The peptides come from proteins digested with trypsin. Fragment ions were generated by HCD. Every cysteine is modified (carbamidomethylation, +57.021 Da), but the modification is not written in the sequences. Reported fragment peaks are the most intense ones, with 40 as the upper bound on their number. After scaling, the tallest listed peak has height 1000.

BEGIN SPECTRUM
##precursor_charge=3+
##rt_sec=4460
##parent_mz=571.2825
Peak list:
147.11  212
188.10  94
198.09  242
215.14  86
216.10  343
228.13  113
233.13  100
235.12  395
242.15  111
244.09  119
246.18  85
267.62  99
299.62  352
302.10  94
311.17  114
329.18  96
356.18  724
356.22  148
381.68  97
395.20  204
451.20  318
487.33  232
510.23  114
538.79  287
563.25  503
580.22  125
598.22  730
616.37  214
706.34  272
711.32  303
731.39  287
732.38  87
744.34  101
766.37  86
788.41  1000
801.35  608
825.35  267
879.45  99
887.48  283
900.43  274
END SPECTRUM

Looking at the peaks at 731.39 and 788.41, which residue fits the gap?
Between the peaks lies a gap of 57.02, matching glycine (G), for which the residue mass is 57.02.

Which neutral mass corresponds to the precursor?
Using (m/z − 1.00728) × 3, the mass is 1710.826 Da.

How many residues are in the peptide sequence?
It contains 15 residues.

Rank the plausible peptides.
HPSEM(ox)LNVGDEIQVK [99%]

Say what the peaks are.
y1 (147.11), internal LN (228.13), b2 (235.12), internal IQ (242.15), y2 (246.18), b5(2+) (299.62), internal GDE (302.10), b4 (451.20), y4 (487.33), b5-H2O (580.22), b5 (598.22), y5 (616.37), b6 (711.32), y6 (731.39), y7 (788.41), b7 (825.35), y8 (887.48)

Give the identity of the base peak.
The peak at m/z 788.41 belongs to y7, i.e. the last 7 residues (GDEIQVK), charge 1+.

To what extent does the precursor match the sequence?
Theory gives m/z 571.2822; the error is then +0.6 ppm.